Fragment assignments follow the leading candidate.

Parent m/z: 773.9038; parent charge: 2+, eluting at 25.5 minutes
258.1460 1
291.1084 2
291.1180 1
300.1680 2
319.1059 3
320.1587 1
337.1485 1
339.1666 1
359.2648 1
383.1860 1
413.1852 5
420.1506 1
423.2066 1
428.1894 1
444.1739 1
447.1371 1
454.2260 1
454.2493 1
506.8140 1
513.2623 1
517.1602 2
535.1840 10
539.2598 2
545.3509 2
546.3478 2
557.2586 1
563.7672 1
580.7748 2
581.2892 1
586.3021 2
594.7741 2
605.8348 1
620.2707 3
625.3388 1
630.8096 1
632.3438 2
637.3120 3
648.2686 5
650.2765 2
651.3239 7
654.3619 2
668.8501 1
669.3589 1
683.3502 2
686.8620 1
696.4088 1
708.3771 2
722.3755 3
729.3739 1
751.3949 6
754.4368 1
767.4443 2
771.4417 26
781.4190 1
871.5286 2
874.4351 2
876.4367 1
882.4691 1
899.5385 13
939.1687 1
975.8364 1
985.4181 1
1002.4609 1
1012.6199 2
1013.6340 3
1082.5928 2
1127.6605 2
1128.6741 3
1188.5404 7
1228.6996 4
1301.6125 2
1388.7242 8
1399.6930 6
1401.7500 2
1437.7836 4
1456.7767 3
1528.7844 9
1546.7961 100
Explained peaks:
359.2648,y3
545.3509,y4
771.4417,y6
899.5385,y7
1012.6199,y8
506.8140,y8^2+
1127.6605,y9
1228.6996,y10
1388.7242,y11
319.1059,b2
420.1506,b3
535.1840,b4
648.2686,b5
1002.4609,b8
1188.5404,b9
594.7741,b9^2+
1301.6125,b10
651.3239,b10^2+
985.4181,b8-17
291.1084,a2
620.2707,a5
1546.7961,precursor
413.1852,int PEW
625.3388,int PEWLV
Proposed peptides:
#1 (cam)-TC(cam)TDIKPEWLVK (0.85)
#2 something unlisted (0.15)
Mods: carbamidomethylation on the N-terminus and carbamidomethylation on C2 | Mass error: +4.5 ppm | Backbone bonds with an ion: 9 of 11 | Species: Mus musculus | Precursor neutral mass: 1545.793 Da

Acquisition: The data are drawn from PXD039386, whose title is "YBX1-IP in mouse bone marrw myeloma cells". The material is from Mus musculus. The sample: material: bone marrow myeloma cells; treatment: immunoprecipitation with anti-YBX1 antibody; extract: YBX1 immunoprecipitate, in-gel trypsin digest. Proteins were digested with trypsin. Peptides were fragmented with CID and the spectra were recorded on Q Exactive HF.